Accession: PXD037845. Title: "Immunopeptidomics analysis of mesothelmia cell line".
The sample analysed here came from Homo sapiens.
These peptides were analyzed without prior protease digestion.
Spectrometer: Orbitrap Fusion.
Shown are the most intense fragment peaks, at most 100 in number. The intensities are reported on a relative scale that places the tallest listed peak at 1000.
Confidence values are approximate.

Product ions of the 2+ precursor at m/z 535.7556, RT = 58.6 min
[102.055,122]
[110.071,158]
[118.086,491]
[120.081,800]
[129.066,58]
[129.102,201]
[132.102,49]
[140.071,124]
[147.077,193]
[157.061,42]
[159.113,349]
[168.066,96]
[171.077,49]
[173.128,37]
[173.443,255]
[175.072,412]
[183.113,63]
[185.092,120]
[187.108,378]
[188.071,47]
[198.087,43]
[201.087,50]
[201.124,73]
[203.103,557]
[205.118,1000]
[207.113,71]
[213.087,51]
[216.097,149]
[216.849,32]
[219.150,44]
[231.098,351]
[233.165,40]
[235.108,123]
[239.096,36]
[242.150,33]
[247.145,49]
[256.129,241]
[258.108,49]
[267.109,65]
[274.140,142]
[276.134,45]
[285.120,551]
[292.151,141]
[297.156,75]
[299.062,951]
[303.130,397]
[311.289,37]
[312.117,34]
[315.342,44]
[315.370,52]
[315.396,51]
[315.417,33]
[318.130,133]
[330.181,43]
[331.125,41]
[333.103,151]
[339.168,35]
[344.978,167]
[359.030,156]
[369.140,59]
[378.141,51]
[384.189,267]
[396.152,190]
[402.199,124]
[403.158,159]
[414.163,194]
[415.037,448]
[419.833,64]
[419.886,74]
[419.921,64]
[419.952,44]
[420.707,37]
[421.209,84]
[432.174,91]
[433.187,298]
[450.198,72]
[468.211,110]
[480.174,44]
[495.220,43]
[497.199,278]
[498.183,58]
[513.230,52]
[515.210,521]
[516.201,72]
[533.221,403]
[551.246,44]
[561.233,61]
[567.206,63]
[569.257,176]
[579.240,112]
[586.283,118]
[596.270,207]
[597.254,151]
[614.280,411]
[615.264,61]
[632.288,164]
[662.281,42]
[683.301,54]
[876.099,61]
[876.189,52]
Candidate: TESNTVFSSV, probability 0.99
PTMs: none
Formula: C45H71N11O19
Monoisotopic mass: 1069.4928 Da
Precursor mass error: +3.6 ppm
Bond coverage: 8 of 9
Protein match: Mucin-16 (MUC16, Q8WXI7)
Protein positions: 6091-6100
Taxon: Homo sapiens
Observed mass: 1069.497 Da
Peak annotations: 102.06 (imm(E)); 118.09 (y1); 120.08 (imm(F)); 187.11 (y2-H2O); 203.10 (a2); 205.12 (y2); 213.09 (b2-H2O); 231.10 (b2); 274.14 (y3-H2O); 285.12 (int(SNT-H2O)); 292.15 (y3); 303.13 (int(SNT)); 318.13 (b3); 331.13 (int(ESN)); 402.20 (int(SNTV)); 414.16 (b4-H2O); 421.21 (y4-H2O); 432.17 (b4); 515.21 (b5-H2O); 533.22 (b5); 614.28 (b6-H2O); 615.26 (b6-NH3); 632.29 (b6)